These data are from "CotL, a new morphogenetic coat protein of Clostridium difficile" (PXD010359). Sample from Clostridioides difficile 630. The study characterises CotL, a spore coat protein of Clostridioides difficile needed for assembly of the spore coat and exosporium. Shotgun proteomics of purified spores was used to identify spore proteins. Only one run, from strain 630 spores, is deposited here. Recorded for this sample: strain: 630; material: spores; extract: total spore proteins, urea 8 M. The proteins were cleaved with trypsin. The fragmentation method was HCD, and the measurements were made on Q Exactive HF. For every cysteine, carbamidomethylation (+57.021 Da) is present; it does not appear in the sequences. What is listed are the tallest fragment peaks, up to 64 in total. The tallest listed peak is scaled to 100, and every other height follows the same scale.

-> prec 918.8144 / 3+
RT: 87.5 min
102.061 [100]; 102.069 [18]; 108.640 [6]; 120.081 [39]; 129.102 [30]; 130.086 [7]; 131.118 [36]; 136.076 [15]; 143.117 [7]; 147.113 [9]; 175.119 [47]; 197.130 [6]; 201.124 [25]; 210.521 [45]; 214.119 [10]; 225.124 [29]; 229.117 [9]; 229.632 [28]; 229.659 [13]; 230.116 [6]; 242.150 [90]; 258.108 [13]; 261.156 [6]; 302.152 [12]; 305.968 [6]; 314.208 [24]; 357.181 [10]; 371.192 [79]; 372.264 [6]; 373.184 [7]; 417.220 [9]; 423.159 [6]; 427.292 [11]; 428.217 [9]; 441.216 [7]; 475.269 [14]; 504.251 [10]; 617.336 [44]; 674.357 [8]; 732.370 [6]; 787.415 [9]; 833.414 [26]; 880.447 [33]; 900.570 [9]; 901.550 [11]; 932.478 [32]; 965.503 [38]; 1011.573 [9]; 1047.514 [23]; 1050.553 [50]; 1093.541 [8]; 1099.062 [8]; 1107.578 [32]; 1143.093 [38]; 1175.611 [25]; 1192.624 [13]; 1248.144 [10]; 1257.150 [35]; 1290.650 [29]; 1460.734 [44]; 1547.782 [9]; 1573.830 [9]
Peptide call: IQEVANGLGLGEIGLDKDVTDLSGGQR, probability 0.99
Modified residues: none | Elemental formula: C116H196N34O43 | Calculated mass: 2753.4196 Da | Precursor mass error: +0.7 ppm | Protein match: ABC-type transport system, ATP-binding protein (CD630_07850, Q189Y0) | Position in protein: 140-166 | Measured neutral mass: 2753.421 Da | Stretches of unproven order: I1-Q2, G7-L8, G9-L10, G11-E12, G14-L15, G24-Q26
Labelled peaks: {"y1": 175.119, "VT internal": 201.124, "b2-NH3": 225.124, "EV internal": 229.117, "QE-CO internal": 230.116, "b2": 242.150, "QE internal": 258.108, "QEV internal": 357.181, "b3": 371.192, "y4": 417.220, "QEVA internal": 428.217, "y5": 504.251, "y6": 617.336, "y7": 732.370, "y15^2": 787.415, "y8": 833.414, "y17^2": 880.447, "y9": 932.478, "y19^2": 965.503, "y10": 1047.514, "y21^2": 1050.553, "y22-NH3^2": 1099.062, "y22^2": 1107.578, "y23^2": 1143.093, "y11": 1175.611, "y24^2": 1192.624, "y25-H2O^2": 1248.144, "y25^2": 1257.150, "y12": 1290.650, "y14": 1460.734, "y15": 1573.830}